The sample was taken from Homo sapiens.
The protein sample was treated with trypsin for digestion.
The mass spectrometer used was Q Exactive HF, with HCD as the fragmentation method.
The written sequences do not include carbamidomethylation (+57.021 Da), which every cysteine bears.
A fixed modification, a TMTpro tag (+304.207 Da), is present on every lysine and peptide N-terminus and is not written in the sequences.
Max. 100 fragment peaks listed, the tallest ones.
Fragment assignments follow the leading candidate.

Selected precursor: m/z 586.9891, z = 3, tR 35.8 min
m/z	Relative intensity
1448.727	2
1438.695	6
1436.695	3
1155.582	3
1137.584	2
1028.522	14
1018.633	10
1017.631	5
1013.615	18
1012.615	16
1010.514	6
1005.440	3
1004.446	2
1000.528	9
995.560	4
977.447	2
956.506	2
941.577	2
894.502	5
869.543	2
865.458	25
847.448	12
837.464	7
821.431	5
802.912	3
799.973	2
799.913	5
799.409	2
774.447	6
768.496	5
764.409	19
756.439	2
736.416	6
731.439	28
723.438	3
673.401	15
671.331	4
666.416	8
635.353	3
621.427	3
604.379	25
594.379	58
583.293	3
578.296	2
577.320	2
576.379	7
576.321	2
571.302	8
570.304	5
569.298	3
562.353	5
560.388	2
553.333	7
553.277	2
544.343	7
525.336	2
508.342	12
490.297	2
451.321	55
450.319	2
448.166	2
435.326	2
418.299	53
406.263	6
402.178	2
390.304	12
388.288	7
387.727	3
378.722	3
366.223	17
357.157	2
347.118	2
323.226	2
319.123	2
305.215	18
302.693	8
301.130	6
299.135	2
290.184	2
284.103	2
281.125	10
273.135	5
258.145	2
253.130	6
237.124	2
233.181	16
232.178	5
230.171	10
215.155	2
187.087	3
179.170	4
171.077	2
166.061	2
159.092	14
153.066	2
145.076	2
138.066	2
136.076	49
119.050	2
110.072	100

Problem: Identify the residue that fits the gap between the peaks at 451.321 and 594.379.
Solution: For a gap of 143.058, the match is glutamate (E) with methylation, with residue mass 143.058.

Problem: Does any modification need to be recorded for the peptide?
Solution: Yes, the peptide carries methylation on E7.

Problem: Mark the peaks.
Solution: 110.072 -> immonium H; 136.076 -> immonium Y; 159.092 -> immonium W; 253.130 -> internal-HE[Methyl]-CO; 273.135 -> internal-YH-CO; 281.125 -> internal-HE[Methyl]; 301.130 -> internal-YH; 305.215 -> whole tag; 319.123 -> internal-WC-CO; 347.118 -> internal-WC; 366.223 -> y3++; 390.304 -> a1; 402.178 -> internal-TYH; 418.299 -> b1; 448.166 -> internal-WCT; 451.321 -> y1; 576.379 -> a2; 578.296 -> y6++; 583.293 -> b6++; 594.379 -> y2; 604.379 -> b2; 671.331 -> y7++; 731.439 -> y3; 736.416 -> a3; 764.409 -> b3; 837.464 -> a4; 847.448 -> b4-H2O; 865.458 -> b4; 894.502 -> y4; 1000.528 -> a5; 1010.514 -> b5-H2O; 1028.522 -> b5; 1155.582 -> y6

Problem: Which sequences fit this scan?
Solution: {"LWCTYHE[Methyl]K": "90%"}

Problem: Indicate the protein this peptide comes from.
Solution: Aldo-keto reductase family 1 member B1 (AKR1B1, P15121), residues 79 to 86.

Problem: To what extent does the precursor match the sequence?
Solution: With a calculated m/z of 586.9879, the error comes to +2.0 ppm.

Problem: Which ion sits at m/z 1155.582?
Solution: The ion y6 accounts for m/z 1155.582: the last 6 residues (CTYHEK), charge 1+.